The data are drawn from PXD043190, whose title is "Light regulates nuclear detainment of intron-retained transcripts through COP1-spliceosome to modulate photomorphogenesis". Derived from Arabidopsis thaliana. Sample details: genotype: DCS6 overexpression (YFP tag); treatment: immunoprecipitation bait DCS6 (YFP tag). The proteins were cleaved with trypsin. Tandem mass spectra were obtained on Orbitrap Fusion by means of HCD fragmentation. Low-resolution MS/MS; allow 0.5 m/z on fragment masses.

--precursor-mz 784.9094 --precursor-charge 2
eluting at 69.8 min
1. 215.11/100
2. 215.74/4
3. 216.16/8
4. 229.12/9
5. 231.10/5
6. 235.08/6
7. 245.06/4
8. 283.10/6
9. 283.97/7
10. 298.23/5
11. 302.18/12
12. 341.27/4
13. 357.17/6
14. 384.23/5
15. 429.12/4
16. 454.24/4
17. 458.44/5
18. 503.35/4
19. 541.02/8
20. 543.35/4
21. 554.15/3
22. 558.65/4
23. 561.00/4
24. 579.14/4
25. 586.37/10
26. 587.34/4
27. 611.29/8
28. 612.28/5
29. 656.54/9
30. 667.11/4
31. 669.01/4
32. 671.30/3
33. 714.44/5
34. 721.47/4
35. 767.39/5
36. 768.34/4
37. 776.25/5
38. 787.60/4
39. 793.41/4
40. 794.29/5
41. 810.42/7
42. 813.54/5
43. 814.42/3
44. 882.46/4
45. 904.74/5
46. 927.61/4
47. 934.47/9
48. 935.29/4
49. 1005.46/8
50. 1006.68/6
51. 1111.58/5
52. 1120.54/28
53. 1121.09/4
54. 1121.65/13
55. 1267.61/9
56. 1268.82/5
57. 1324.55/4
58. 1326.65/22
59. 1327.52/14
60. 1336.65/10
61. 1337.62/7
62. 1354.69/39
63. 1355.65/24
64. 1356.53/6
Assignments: 215.11 y2 +PV; 302.18 y3 +S; 586.37 y11 2+; 611.29 b5; 934.47 b8 +PII; 1005.46 b9 +A; 1120.54 b10 +D; 1267.61 b11 +F; 1354.69 b12 +S; 1336.65 b12-H2O; 283.10 a2; 793.41 a7; 1326.65 a12; 935.29 b8 iso1; 1355.65 b12 iso1
Call: FYSGRPIIADFSPV - very high
Calculated monoisotopic mass: 1567.8035 Da
Error: +0.5 ppm
Matched intensity: 53%
Bond coverage: 7 of 13
Measured neutral mass: 1567.804 Da
Termini: one end was not made by the enzyme